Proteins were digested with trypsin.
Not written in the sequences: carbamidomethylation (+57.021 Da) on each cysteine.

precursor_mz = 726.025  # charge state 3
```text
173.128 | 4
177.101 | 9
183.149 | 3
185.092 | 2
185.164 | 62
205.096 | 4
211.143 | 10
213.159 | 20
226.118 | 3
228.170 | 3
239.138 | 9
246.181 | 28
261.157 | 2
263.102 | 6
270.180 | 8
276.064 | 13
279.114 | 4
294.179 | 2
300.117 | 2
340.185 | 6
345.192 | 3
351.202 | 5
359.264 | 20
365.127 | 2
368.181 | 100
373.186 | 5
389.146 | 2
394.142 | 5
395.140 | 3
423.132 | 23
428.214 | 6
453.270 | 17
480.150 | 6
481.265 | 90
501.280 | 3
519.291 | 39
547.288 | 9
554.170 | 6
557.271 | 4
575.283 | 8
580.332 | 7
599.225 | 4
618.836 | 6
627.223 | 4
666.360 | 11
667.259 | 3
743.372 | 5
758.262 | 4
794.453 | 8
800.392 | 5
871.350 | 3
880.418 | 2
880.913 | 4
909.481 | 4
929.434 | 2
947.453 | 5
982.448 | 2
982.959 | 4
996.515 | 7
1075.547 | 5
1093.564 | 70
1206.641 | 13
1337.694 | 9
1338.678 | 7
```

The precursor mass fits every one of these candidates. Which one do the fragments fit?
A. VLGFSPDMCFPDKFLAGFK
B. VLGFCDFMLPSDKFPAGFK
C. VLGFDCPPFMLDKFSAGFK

Selected: B, VLGFCDFMLPSDKFPAGFK. Matched b and y ions stand at 6 for A, 16 for B and 6 for C.

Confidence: 0.99
Ions assigned:
294.179  y2
351.202  y3
519.291  y5
666.360  y6
794.453  y7
909.481  y8
996.515  y9
1093.564  y10
547.288  y10(2+)
1206.641  y11
1337.694  y12
800.392  y14(2+)
880.418  y15(2+)
982.448  y17(2+)
213.159  b2
270.180  b3
1075.547  y10-18
185.164  a2
226.118  internal PAG
300.117  internal PSD
365.127  internal GFC
373.186  internal FPAG
394.142  internal DFM
423.132  internal FCD
428.214  internal PSDK
480.150  internal GFCD
554.170  internal CDFM
575.283  internal PSDKF
880.913  y15(2+) M+1